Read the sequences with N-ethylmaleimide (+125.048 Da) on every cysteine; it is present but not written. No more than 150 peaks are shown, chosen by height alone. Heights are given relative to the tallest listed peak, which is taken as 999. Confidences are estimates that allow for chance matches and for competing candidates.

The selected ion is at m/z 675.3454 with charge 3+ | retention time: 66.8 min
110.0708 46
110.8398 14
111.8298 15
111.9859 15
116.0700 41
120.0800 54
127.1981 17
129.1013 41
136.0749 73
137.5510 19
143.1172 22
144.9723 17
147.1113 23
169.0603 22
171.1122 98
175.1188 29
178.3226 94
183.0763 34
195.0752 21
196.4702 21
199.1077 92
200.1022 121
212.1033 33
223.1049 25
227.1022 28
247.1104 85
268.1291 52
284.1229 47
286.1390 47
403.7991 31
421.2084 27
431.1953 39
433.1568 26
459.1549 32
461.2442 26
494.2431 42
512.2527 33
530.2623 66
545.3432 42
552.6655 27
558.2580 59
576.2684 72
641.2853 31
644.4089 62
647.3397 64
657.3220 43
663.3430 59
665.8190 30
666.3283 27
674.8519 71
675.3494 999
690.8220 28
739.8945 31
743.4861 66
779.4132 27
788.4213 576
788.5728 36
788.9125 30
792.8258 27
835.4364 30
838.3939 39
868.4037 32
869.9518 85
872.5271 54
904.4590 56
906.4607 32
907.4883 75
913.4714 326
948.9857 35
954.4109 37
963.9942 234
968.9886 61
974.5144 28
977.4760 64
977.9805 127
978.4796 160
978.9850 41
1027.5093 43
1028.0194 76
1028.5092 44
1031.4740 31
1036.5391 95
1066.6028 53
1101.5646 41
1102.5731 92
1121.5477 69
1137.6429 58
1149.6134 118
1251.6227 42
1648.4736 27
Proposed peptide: PTSYPCIAGHEVVGTIVR (prob. 99%)
Modifications: only the fixed ones; Error: -2.6 ppm; Matched intensity: 51%; Neutral mass: 2023.014 Da; Stretches of unproven order: C6-I7, G9-H10, G14-V17
Labelled peaks: 175.1188: y1 | 545.3432: y5 | 644.4089: y6 | 743.4861: y7 | 872.5271: y8 | 1066.6028: y10 | 1137.6429: y11 | 739.8945: y13²⁺ | 788.4213: y14²⁺ | 869.9518: y15²⁺ | 913.4714: y16²⁺ | 963.9942: y17²⁺ | 199.1077: b2 | 286.1390: b3 | 641.2853: b11²⁺ | 690.8220: b12²⁺ | 779.4132: y14-H2O²⁺ | 904.4590: y16-H2O²⁺ | 268.1291: b3-H2O | 431.1953: b4-H2O | 171.1122: a2 | 675.3494: p³⁺ | 110.0708: imm. H | 136.0749: imm. Y

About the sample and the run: Species listed for the study: Yarrowia lipolytica and Rhodotorula toruloides. Experimental condition: strain: IFO0880; material: cells; method: label-free data-dependent acquisition, Orbitrap Fusion Lumos. Digested with trypsin. Dissociation method: HCD.